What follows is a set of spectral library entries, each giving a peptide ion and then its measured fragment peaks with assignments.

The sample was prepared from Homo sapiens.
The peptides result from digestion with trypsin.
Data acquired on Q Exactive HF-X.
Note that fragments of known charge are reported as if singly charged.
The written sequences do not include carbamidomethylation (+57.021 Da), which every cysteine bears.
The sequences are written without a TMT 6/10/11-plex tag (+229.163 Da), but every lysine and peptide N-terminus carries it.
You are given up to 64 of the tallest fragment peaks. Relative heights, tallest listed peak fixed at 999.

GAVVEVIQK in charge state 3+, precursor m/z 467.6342
102.055 58 Imm-E
103.054 46
110.072 72
112.087 19
120.081 999
136.076 28
158.093 36
159.092 122
162.092 79
173.150 18
175.087 43
175.119 124
185.165 20
207.113 179
217.098 21
229.119 16
229.130 31
230.171 258 intact tag
235.108 37
237.168 25
243.666 28
244.158 30 y2-NH3^2
245.182 17
246.157 447
248.181 50
287.193 16 b1
306.161 16
315.260 17
330.235 22 a2
343.255 34
358.230 92 b2
376.277 246 y1
429.303 51 a3
457.298 236 b3
473.293 70
473.330 66
486.325 20 y2-H2O
487.309 91 y2-NH3
504.336 230 y2
528.372 24 a4
556.367 192 b4
588.320 48
598.258 21
617.420 65 y3
657.415 50 a5
685.410 349 b5
718.443 44
724.489 30
756.482 16 a6
767.531 17
774.401 50
784.479 53 b6
795.526 72
833.470 53
908.610 61
921.469 24
1008.498 33
1011.500 24
1019.549 82
1027.683 19
1055.679 24
1098.532 29
1166.618 46
1253.651 52
Assignment confidence: very strong, 99%

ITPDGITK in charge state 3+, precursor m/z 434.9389
101.071 88
110.072 36
120.081 55
133.061 38
143.118 73
173.150 26
175.119 45
175.157 20
176.160 27
181.061 16
186.154 19
188.160 21
197.129 27
213.088 75 internal PD
214.849 24
214.858 24
226.083 29
227.067 23
230.162 26 y2-H2O^2
230.171 597 intact tag
239.166 32 y2^2
244.094 27
248.181 52
257.184 30
269.125 37
270.109 29 internal PDG
301.245 96
315.260 155 a1
329.240 413
337.188 62
343.255 355 b1
359.250 23 y1-NH3
376.277 999 y1
386.261 18
400.277 86
400.313 31
414.328 28
416.308 44 a2
426.292 68 b2-H2O
433.298 43
442.324 326
444.303 629 b2
459.314 29 y2-H2O
459.350 92
477.325 971 y2
480.857 19
487.309 21
489.361 226
542.388 22
558.382 23
570.383 100
600.394 85
612.357 15
647.431 29 y4
656.383 315 b4
669.380 20
685.410 145 a5
712.420 23
713.405 421 b5
780.484 16
798.495 18
992.716 23
1145.830 219
1302.955 152
Assignment confidence: very strong, 99%